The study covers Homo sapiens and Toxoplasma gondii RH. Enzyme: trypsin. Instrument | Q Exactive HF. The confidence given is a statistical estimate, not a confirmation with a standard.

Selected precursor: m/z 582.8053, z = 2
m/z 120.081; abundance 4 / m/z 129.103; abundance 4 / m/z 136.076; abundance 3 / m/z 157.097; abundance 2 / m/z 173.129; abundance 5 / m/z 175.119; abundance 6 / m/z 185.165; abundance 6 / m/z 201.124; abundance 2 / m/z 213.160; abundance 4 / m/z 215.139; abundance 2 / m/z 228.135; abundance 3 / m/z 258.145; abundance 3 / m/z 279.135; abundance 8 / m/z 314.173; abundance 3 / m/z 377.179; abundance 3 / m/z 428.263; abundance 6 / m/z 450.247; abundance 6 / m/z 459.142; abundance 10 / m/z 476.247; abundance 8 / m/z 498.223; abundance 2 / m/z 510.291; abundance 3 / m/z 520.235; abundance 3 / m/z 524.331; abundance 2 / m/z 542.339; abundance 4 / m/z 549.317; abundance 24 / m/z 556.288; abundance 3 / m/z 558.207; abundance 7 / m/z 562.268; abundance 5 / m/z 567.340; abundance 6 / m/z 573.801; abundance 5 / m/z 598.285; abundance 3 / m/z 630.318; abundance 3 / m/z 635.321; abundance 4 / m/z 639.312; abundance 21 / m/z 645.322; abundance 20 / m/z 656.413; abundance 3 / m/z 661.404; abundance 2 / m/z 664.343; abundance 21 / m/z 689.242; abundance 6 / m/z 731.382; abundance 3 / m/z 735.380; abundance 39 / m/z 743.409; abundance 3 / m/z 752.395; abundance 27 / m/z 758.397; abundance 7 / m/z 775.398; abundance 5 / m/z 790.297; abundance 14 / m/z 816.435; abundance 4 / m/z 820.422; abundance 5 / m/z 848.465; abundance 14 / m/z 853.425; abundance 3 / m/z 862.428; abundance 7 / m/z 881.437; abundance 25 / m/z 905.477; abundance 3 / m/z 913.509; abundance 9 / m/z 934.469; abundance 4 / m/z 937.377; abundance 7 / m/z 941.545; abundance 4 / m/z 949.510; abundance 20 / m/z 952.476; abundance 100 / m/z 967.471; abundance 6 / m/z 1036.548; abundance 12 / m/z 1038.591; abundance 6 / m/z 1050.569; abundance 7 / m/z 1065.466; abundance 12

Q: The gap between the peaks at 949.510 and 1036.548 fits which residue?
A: The interval measures 87.038 and matches serine (S), residue mass 87.032.

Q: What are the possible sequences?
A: QSTLADVGAFR, 99%

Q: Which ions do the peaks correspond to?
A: imm. F (120.081); y1 (175.119); internal VGA (228.135); y4 (450.247); y5 (549.317); prec-H2O 2+ (573.801); b6-H2O (598.285); y6 (664.343); y7 (735.380); y8 (848.465); y9 (949.510); y10 (1036.548)

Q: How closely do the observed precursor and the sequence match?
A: That is an error of +2.2 ppm, since the calculated m/z is 582.8040.

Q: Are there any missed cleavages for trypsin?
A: Zero missed sites.

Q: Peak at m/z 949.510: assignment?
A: That's y9 at m/z 949.510, in other words the last 9 residues (TLADVGAFR), charge 1+.